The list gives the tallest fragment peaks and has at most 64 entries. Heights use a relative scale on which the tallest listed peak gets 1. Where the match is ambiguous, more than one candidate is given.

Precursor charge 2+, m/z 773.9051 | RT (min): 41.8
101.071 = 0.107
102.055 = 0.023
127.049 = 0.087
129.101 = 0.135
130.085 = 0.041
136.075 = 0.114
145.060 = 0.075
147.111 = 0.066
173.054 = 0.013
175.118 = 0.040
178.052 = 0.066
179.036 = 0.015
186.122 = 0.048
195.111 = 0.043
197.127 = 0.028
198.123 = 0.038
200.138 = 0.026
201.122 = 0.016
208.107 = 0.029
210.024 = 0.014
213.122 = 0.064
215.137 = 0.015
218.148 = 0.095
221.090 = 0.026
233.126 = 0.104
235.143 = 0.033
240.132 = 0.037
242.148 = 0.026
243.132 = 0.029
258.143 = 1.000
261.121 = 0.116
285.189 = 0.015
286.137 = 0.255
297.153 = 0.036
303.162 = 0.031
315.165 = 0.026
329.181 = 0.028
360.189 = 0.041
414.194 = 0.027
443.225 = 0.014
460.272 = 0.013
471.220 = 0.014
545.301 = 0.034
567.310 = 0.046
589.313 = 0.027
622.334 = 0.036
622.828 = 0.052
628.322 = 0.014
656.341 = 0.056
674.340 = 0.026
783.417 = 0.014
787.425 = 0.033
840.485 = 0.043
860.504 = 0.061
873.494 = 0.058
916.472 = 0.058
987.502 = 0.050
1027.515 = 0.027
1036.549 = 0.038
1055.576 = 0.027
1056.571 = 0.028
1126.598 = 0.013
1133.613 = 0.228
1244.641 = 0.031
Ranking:
* (cam)-DLQPYVGKELEAK (confidence 0.80)
* D(cam)LQPYVGKELEAK (confidence 0.05)
The peaks do not settle the modification site.
Protein: Small ribosomal subunit protein bS1 (rpsA, Q9S2K5)
Protein positions: 163-175
Observed mass: 1545.796 Da
Matched peaks, assuming the first: 147.11 -> y1+, 218.15 -> y2+, 460.27 -> y4+, 589.31 -> y5+, 873.49 -> y8+, 1036.55 -> y9+, 1133.61 -> y10+, 567.31 -> y10++, 173.05 -> b1+, 286.14 -> b2+, 414.19 -> b3+, 129.10 -> y1-H2O+, 130.09 -> y1-NH3+, 200.14 -> y2-H2O+, 201.12 -> y2-NH3+, 329.18 -> y3-H2O+, 1244.64 -> y11-NH3+, 622.33 -> y11-H2O++, 622.83 -> y11-NH3++, 145.06 -> a1+, 258.14 -> a2+, 186.12 -> internal-GK, 215.14 -> internal-EL-CO, 233.13 -> internal-PY-CO, 242.15 -> internal-LQ, 243.13 -> internal-EL, 261.12 -> internal-PY, 285.19 -> internal-VGK, 297.15 -> internal-GKE-H2O, 315.17 -> internal-GKE, 360.19 -> internal-PYV, 545.30 -> internal-PYVGK, 674.34 -> internal-PYVGKE, 101.07 -> imm. Q, 102.06 -> imm. E, 136.08 -> imm. Y

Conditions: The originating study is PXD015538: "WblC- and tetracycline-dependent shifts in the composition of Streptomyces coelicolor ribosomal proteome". The sample derives from Streptomyces coelicolor A3(2). Conditions of this sample: strain: A3(2); material: 70S ribosome fraction; genotype: wblC deletion mutant; treatment: tetracycline; dose: 0.25 µg/ml; time: 2 h. Cleavage enzyme: trypsin. Acquisition: HCD on Q Exactive.